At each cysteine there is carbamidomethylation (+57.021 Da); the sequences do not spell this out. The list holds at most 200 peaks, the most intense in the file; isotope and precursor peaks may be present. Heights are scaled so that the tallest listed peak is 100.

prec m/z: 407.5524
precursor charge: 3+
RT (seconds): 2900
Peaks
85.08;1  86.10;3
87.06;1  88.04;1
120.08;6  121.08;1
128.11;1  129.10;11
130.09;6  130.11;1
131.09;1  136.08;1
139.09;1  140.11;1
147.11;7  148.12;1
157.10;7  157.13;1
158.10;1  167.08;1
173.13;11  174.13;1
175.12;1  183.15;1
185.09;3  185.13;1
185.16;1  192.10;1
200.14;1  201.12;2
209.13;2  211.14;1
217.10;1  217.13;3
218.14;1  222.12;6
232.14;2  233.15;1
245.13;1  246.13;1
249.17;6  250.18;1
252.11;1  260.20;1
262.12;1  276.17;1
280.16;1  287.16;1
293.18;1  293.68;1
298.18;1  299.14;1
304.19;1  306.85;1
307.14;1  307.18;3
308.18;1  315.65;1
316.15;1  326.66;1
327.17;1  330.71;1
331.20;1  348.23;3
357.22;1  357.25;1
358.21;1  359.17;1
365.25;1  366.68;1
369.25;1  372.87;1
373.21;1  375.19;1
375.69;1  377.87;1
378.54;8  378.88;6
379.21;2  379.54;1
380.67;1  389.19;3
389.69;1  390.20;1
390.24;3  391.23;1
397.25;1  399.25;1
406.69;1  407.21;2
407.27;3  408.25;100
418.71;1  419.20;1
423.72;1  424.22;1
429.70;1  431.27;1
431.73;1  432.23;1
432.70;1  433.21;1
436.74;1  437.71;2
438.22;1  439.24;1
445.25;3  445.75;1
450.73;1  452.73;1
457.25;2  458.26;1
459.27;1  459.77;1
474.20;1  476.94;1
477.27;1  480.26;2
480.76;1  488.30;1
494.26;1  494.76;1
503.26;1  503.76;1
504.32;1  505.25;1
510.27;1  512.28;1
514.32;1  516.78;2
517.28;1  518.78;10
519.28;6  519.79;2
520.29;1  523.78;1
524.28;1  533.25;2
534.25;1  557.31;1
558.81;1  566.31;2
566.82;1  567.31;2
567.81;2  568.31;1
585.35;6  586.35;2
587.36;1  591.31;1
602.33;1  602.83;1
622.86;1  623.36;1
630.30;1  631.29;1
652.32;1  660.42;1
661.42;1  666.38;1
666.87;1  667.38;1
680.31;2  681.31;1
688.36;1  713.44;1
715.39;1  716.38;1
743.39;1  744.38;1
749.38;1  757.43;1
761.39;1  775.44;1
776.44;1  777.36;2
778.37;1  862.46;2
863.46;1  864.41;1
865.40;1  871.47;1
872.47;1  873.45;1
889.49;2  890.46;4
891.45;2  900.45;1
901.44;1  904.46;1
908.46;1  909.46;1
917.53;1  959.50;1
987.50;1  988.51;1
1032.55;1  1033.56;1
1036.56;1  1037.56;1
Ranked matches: {"SPFNDRFPLK": "99%"}
Calculated monoisotopic mass: 1219.6350 Da | Precursor error: +0.3 ppm | Cleavages seen: 9 of 9 | Stretches of unproven order: none
Fragment annotation: 86.10 -> Imm-L/I, 87.06 -> Imm-N, 88.04 -> Imm-D, 120.08 -> Imm-F, 121.08 -> Imm-F isotope, 129.10 -> y1-H2O, 130.09 -> y1-NH3, 130.11 -> y1-H2O isotope, 131.09 -> y1-NH3 isotope, 147.11 -> y1, 148.12 -> y1 isotope, 157.10 -> a2, 158.10 -> a2 isotope, 167.08 -> b2-H2O, 185.09 -> b2, 260.20 -> y2, 330.71 -> y5^2+, 357.25 -> y3, 359.17 -> b6^2+, 378.54 -> y9^3+, 378.88 -> y9^3+ isotope, 379.21 -> y9^3+ 2nd isotope, 379.54 -> y9^3+ 3rd isotope, 419.20 -> internal-DRF, 432.70 -> b7^2+, 433.21 -> b7^2+ isotope, 445.25 -> y7^2+, 445.75 -> y7^2+ isotope, 474.20 -> internal-PFND, 504.32 -> y4, 510.27 -> y8-NH3^2+, 518.78 -> y8^2+, 519.28 -> y8^2+ isotope, 519.79 -> y8^2+ 2nd isotope, 520.29 -> y8^2+ 3rd isotope, 533.25 -> internal-FNDR, 534.25 -> internal-FNDR isotope, 567.31 -> y9^2+, 567.81 -> y9^2+ isotope, 568.31 -> y9^2+ 2nd isotope, 630.30 -> internal-PFNDR, 660.42 -> y5, 661.42 -> y5 isotope, 757.43 -> y6-H2O, 775.44 -> y6, 776.44 -> y6 isotope, 777.36 -> internal-PFNDRF, 778.37 -> internal-PFNDRF isotope, 871.47 -> y7-H2O, 872.47 -> y7-NH3, 889.49 -> y7, 1036.56 -> y8, 1037.56 -> y8 isotope

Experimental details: The sample was prepared from Homo sapiens. The digestion used trypsin. Ions fragmented via HCD.